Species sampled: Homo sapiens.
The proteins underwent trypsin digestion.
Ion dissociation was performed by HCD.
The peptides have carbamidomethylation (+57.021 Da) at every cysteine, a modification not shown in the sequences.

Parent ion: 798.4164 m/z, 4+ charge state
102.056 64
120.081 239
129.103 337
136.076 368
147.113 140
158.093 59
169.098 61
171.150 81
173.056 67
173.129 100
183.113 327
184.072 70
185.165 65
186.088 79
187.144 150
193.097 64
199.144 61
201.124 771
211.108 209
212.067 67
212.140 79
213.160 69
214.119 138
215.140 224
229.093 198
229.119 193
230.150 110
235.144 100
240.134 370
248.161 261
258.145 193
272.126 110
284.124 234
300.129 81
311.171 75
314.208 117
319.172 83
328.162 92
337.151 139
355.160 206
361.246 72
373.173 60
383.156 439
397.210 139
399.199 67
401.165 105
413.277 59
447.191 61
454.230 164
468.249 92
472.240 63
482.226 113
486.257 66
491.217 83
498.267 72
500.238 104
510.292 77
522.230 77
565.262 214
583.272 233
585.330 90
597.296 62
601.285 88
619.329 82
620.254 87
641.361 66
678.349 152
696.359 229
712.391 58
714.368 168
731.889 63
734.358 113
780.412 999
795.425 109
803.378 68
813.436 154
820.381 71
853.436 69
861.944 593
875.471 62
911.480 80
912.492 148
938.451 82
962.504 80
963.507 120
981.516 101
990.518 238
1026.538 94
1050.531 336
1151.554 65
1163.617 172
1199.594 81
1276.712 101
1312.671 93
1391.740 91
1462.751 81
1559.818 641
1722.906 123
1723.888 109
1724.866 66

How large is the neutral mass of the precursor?
With 1.00728 as the proton mass, (m/z − 1.00728) × 4 = 3189.636 Da.

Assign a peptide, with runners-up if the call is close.
1. EVGDVTIVVNNAGTVYPADLLSTKDEEITK (99%)

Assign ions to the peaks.
102.056 is a1 | 129.103 is y1-H2O | 136.076 is imm. Y | 147.113 is y1 | 158.093 is internal NA-CO | 169.098 is internal PA | 171.150 is internal VV-CO | 173.056 is internal GD | 185.165 is internal IV-CO | 186.088 is internal NA | 187.144 is internal TI-CO | 199.144 is internal VV | 201.124 is a2 | 211.108 is b2-H2O | 213.160 is internal IV | 214.119 is internal VN | 215.140 is internal TI | 229.093 is internal NN | 229.119 is b2 | 230.150 is y2-H2O | 248.161 is y2 | 258.145 is a3 | 272.126 is internal VGD | 284.124 is internal PAD | 300.129 is internal NNA | 314.208 is internal VTI | 328.162 is internal VNN | 361.246 is y3 | 373.173 is a4 | 383.156 is b4-H2O | 397.210 is internal PADL | 399.199 is internal VNNA | 401.165 is b4 | 413.277 is internal VTIV | 447.191 is internal YPAD | 472.240 is a5 | 482.226 is b5-H2O | 500.238 is b5 | 510.292 is internal PADLL | 583.272 is b6-H2O | 601.285 is b6 | 619.329 is y5 | 696.359 is y12 2+ | 714.368 is b7 | 731.889 is y13 2+ | 734.358 is y6 | 780.412 is y14 2+ | 795.425 is b8-H2O | 813.436 is b8 | 853.436 is y15-NH3 2+ | 861.944 is y15 2+ | 911.480 is y16 2+ | 912.492 is b9 | 963.507 is y8 | 981.516 is y18-H2O 2+ | 990.518 is y18 2+ | 1026.538 is b10 | 1050.531 is y9 | 1163.617 is y10 | 1276.712 is y11 | 1391.740 is y12 | 1462.751 is y13 | 1559.818 is y14 | 1722.906 is y15

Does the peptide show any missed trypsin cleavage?
missed=1; after K24.

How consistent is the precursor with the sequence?
The theoretical value, m/z 798.4146, yields a relative error of +2.3 ppm.